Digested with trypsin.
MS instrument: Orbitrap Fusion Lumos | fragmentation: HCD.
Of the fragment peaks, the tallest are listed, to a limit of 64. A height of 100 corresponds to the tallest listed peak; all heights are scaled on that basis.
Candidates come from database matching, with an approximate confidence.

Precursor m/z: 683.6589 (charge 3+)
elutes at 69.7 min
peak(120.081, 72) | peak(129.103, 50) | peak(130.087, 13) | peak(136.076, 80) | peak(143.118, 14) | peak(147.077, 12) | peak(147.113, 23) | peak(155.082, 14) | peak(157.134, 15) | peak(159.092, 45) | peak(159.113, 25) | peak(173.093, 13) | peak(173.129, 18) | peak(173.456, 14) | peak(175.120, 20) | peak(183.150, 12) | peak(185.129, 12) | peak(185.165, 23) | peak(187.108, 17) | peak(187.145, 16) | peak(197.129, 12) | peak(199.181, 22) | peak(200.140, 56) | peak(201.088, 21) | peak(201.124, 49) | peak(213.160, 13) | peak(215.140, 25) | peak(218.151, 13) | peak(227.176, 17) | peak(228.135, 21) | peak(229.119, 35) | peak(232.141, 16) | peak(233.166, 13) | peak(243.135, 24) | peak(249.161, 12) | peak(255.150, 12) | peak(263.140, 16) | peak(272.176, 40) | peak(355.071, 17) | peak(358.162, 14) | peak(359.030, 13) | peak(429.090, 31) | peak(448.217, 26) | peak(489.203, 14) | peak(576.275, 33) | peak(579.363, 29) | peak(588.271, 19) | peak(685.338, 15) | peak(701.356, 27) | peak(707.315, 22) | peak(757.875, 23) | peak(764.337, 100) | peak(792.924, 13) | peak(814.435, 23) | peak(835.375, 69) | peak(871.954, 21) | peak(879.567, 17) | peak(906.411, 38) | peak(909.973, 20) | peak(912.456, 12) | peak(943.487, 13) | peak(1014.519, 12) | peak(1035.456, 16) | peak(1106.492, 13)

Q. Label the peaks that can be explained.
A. 175.120 -> y1+ | 201.124 -> a2+ | 229.119 -> b2+ | 232.141 -> y2+ | 358.162 -> b3+ | 448.217 -> y4+ | 489.203 -> b4+ | 576.275 -> y5+ | 588.271 -> b5+ | 701.356 -> b6+ | 707.315 -> y6+ | 764.337 -> y7+ | 814.435 -> b7+ | 835.375 -> y8+ | 906.411 -> y9+ | 943.487 -> b8+ | 1014.519 -> b9+ | 1035.456 -> y10+ | 1106.492 -> y11+

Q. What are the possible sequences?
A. {"VEEMVLIEAEAAGMQSEGR": "99%"}

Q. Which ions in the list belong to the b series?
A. b2, b3, b4, b5, b6, b7, b8 and b9.

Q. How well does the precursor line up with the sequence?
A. theoretical_mz=683.6591; error=-0.3 ppm.